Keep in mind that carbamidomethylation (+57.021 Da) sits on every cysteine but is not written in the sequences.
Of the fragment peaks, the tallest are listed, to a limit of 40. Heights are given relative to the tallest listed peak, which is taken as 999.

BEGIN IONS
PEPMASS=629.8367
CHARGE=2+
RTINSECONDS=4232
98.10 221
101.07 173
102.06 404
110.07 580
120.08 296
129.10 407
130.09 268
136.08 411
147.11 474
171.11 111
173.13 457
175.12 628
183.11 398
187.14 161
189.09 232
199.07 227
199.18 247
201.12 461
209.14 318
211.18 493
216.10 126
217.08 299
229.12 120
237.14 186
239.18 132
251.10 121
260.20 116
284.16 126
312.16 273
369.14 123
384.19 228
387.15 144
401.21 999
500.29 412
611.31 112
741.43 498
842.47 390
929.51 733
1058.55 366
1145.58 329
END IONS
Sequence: LSESTIQVPER
Estimated confidence: 0.99
Mods: none
Elemental formula: C53H91N15O20
Calculated monoisotopic mass: 1257.6565 Da
Error: +1.9 ppm
Matched intensity: 56%
Backbone bonds with an ion: 7 of 10
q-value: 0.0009
From protein: HECT domain-containing protein (herc-1, Q9BL11)
Residues: 20-30
Protein's organism: Caenorhabditis elegans
Ion assignments: [(175.12, "y1"), (401.21, "y3"), (741.43, "y6"), (842.47, "y7"), (929.51, "y8"), (1058.55, "y9"), (1145.58, "y10"), (201.12, "b2"), (384.19, "y3-17"), (611.31, "y5-17"), (183.11, "b2-18"), (312.16, "b3-18"), (173.13, "a2"), (189.09, "internal-ST"), (199.07, "internal-SE-18"), (217.08, "internal-SE"), (101.07, "Q immonium"), (102.06, "E immonium")]

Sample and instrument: Organisms in this study: Caenorhabditis elegans and Homo sapiens. Proteins were digested with trypsin. The instrument was Q Exactive HF, and the fragmentation method was HCD.